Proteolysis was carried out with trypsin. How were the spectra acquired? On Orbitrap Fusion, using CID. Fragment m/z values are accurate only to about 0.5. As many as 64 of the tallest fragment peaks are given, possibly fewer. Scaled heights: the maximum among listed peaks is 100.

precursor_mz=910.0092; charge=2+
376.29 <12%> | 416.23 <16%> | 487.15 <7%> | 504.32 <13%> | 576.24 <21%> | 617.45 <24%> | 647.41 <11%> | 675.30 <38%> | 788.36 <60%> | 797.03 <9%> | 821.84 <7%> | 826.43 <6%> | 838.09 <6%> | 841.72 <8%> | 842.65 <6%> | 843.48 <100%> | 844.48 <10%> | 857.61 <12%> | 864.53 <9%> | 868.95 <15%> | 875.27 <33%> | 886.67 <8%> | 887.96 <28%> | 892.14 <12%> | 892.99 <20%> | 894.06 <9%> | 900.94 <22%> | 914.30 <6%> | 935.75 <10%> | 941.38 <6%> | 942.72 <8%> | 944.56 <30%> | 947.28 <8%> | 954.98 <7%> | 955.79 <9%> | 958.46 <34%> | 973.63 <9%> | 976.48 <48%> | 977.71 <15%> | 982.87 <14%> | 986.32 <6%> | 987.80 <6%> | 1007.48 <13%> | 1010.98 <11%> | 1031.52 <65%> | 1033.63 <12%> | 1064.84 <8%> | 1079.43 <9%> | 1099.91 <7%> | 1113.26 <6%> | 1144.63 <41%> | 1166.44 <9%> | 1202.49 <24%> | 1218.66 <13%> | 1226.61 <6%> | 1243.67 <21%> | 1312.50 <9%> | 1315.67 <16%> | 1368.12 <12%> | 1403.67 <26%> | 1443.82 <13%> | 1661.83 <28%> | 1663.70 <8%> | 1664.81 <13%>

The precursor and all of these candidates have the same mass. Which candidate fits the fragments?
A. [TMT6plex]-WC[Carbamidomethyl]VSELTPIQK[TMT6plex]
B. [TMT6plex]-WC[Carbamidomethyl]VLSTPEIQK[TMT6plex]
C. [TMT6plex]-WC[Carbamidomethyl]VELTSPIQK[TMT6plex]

[TMT6plex]-WC[Carbamidomethyl]VLSTPEIQK[TMT6plex], choice B. Matched fragment ions of the b and y series: 12 for A, 18 for B and 12 for C.

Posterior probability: 0.99
Fragment assignments:
- 376.29: y_1
- 416.23: b_1
- 487.15: y_2-NH3
- 504.32: y_2
- 576.24: b_2
- 617.45: y_3
- 647.41: a_3
- 675.30: b_3
- 788.36: b_4
- 826.43: y_5-NH3
- 843.48: y_5
- 844.48: y_5 13C
- 875.27: b_5
- 900.94: precursor-H2O++
- 944.56: y_6
- 958.46: b_6-H2O
- 976.48: b_6
- 1031.52: y_7
- 1144.63: y_8
- 1202.49: b_8
- 1226.61: y_9-NH3
- 1243.67: y_9
- 1315.67: b_9
- 1403.67: y_10
- 1443.82: b_10